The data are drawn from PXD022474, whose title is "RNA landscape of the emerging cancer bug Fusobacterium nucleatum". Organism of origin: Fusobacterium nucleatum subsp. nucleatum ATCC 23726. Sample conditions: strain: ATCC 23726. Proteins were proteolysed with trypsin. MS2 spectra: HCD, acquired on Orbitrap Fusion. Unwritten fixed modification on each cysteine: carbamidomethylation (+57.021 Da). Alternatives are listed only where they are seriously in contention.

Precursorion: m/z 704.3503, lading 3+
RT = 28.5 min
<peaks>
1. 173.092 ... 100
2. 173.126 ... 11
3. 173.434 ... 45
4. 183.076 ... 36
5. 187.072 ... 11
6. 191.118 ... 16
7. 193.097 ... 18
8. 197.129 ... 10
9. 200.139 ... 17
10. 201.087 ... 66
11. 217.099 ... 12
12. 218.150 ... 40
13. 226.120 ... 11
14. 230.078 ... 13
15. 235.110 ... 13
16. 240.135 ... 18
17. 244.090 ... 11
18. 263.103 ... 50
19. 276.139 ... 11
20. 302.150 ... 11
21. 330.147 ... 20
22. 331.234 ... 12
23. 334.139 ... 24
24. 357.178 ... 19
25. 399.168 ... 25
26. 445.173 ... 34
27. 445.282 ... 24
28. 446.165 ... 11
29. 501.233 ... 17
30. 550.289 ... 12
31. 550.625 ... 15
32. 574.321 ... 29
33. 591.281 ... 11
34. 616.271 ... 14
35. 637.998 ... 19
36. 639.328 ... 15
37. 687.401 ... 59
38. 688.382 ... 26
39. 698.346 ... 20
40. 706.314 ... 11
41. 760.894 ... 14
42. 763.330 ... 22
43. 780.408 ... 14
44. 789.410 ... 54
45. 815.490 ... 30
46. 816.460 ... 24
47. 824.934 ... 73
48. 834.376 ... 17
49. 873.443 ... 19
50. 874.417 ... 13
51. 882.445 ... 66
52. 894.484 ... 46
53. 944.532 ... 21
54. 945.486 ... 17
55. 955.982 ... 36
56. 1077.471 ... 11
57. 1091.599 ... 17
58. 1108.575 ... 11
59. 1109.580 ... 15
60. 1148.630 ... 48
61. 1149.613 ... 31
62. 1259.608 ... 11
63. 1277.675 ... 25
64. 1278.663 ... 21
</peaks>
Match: EAFDAGDKEGFEKLENLAK (prob. 99%)
Modified residues: none
From protein: Ion-translocating oxidoreductase complex subunit B (rnfB, D5RF75)
Measured neutral mass: 2110.029 Da
Fragment annotation:
a2: 173.09
y15^2: 824.93
b2: 201.09
y16^2: 882.45
y6: 687.40
y14^2: 789.41
int(FD): 263.10
y10: 1148.63
y2: 218.15
b2-H2O: 183.08
y17^2: 955.98
b4-H2O: 445.17
y7: 815.49
y5: 574.32
y11: 1277.68
int(AFD): 334.14
y4: 445.28
y8: 944.53
precursor-H2O^3: 698.35
b3-H2O: 330.15
int(LEN): 357.18
y16-H2O^2: 873.44
b8: 834.38
y9: 1091.60
y2-H2O: 200.14
y11^2: 639.33
y13^2: 760.89
y14-H2O^2: 780.41
int(FD-CO): 235.11
y3: 331.23
int(DA): 187.07